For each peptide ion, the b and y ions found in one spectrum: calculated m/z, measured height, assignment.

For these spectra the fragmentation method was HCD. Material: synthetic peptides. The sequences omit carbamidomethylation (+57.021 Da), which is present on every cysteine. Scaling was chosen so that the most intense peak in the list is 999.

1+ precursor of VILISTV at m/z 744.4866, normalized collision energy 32
<peaks>
213.160 | 949 "b2"
219.134 | 130 "y2"
306.166 | 80 "y3"
326.244 | 999 "b3"
419.250 | 40 "y4"
439.328 | 120 "b4"
526.360 | 40 "b5"
532.334 | 10 "y5"
</peaks>

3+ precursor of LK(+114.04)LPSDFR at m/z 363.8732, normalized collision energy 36
<peaks>
175.119 | 170 "y1"
311.153 | 30 "y5++"
322.187 | 999 "y2"
327.203 | 30 "b5++"
356.229 | 80 "b2"
437.214 | 90 "y3"
469.313 | 70 "b3"
524.246 | 170 "y4"
621.299 | 220 "y5"
734.383 | 30 "y6"
</peaks>

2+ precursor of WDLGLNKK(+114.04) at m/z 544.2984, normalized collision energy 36
<peaks>
261.156 | 470 "y1"
302.114 | 999 "b2"
389.251 | 679 "y2"
503.294 | 589 "y3"
616.378 | 310 "y4"
673.399 | 809 "y5"
786.483 | 490 "y6"
901.510 | 480 "y7"
</peaks>

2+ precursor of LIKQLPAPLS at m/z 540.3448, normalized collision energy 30
<peaks>
106.050 | 30 "y1"
219.134 | 60 "y2"
227.175 | 180 "b2"
316.187 | 999 "y3"
347.237 | 90 "b6++"
382.755 | 110 "b7++"
387.224 | 70 "y4"
431.281 | 400 "b8++"
483.329 | 130 "b4"
484.277 | 270 "y5"
487.823 | 40 "b9++"
596.413 | 280 "b5"
693.466 | 110 "b6"
764.503 | 699 "b7"
853.514 | 450 "y8"
861.556 | 30 "b8"
966.598 | 60 "y9"
</peaks>

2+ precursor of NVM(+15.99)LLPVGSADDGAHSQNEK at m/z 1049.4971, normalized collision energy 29
<peaks>
214.119 | 40 "b2"
361.154 | 460 "b3"
474.238 | 539 "b4"
587.322 | 210 "b5"
605.289 | 60 "y5"
684.375 | 20 "b6"
742.348 | 50 "y6"
756.340 | 130 "y15++"
812.882 | 30 "y16++"
813.385 | 20 "y7"
870.406 | 110 "y8"
985.433 | 110 "y9"
1258.529 | 20 "y12"
1315.551 | 160 "y13"
1511.672 | 999 "y15"
1624.756 | 50 "y16"
</peaks>

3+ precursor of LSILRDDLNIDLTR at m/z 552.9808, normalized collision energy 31
<peaks>
175.119 | 185 "y1"
201.123 | 74 "b2"
276.167 | 111 "y2"
309.184 | 37 "y5++"
389.251 | 518 "y3"
504.278 | 999 "y4"
615.826 | 74 "y10++"
617.362 | 370 "y5"
672.367 | 185 "y11++"
731.405 | 259 "y6"
772.426 | 814 "y13++"
813.446 | 259 "b7"
844.489 | 74 "y7"
926.531 | 148 "b8"
1040.573 | 296 "b9"
</peaks>

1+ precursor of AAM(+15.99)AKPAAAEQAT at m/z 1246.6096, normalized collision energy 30
<peaks>
143.081 | 30 "b2"
290.117 | 410 "b3"
361.154 | 350 "b4"
489.249 | 90 "b5"
586.302 | 100 "b6"
657.339 | 130 "b7"
728.376 | 130 "b8"
758.368 | 999 "y8"
799.413 | 140 "b9"
886.463 | 210 "y9"
928.456 | 130 "b10"
957.500 | 90 "y10"
1056.514 | 110 "b11"
1127.551 | 150 "b12"
</peaks>

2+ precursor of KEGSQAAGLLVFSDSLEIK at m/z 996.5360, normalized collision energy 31
<peaks>
147.113 | 571 "y1"
258.145 | 173 "b2"
260.197 | 846 "y2"
389.239 | 224 "y3"
402.198 | 112 "b4"
502.324 | 143 "y4"
527.798 | 214 "b11++"
530.257 | 224 "b5"
589.356 | 693 "y5"
601.294 | 316 "b6"
672.331 | 571 "b7"
702.362 | 112 "b14++"
704.383 | 204 "y6"
729.353 | 184 "b8"
745.878 | 153 "b15++"
791.415 | 479 "y7"
802.420 | 112 "b16++"
842.437 | 734 "b9"
938.483 | 856 "y8"
955.521 | 755 "b10"
1037.551 | 683 "y9"
1054.589 | 999 "b11"
1150.635 | 744 "y10"
1201.658 | 336 "b12"
1263.719 | 173 "y11"
1320.741 | 856 "y12"
1391.778 | 714 "y13"
1403.717 | 285 "b14"
1462.815 | 438 "y14"
1603.833 | 143 "b16"
1732.875 | 540 "b17"
1734.927 | 214 "y17"
1845.959 | 163 "b18"
</peaks>

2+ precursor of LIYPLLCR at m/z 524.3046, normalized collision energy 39
<peaks>
175.119 | 140 "y1"
227.175 | 320 "b2"
329.689 | 330 "y5++"
335.150 | 60 "y2"
411.221 | 20 "y6++"
448.234 | 240 "y3"
487.292 | 30 "b4"
561.318 | 300 "y4"
658.370 | 999 "y5"
821.434 | 619 "y6"
934.518 | 50 "y7"
</peaks>

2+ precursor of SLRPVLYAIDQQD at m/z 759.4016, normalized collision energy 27
<peaks>
134.045 | 50 "y1"
262.103 | 450 "y2"
357.224 | 200 "b3"
390.162 | 110 "y3"
415.250 | 50 "b7++"
450.769 | 290 "b8++"
505.189 | 150 "y4"
507.311 | 100 "b9++"
553.346 | 80 "b5"
564.824 | 50 "b10++"
618.273 | 50 "y5"
628.854 | 80 "b11++"
666.430 | 260 "b6"
689.310 | 80 "y6"
692.883 | 210 "b12++"
829.493 | 460 "b7"
852.373 | 60 "y7"
900.530 | 639 "b8"
1013.614 | 999 "b9"
1128.641 | 559 "b10"
1256.700 | 490 "b11"
</peaks>

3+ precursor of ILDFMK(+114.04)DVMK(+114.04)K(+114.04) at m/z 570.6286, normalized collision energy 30
<peaks>
227.175 | 609 "b2"
261.156 | 999 "y1"
317.671 | 50 "y3++"
342.202 | 260 "b3"
489.271 | 60 "b4"
503.294 | 879 "y2"
545.787 | 180 "y6++"
611.308 | 280 "y7++"
620.311 | 70 "b5"
634.334 | 779 "y3"
684.842 | 230 "y8++"
733.403 | 250 "y4"
742.355 | 549 "y9++"
798.897 | 380 "y10++"
848.429 | 390 "y5"
977.476 | 80 "b7"
1090.567 | 240 "y6"
1221.608 | 70 "y7"
</peaks>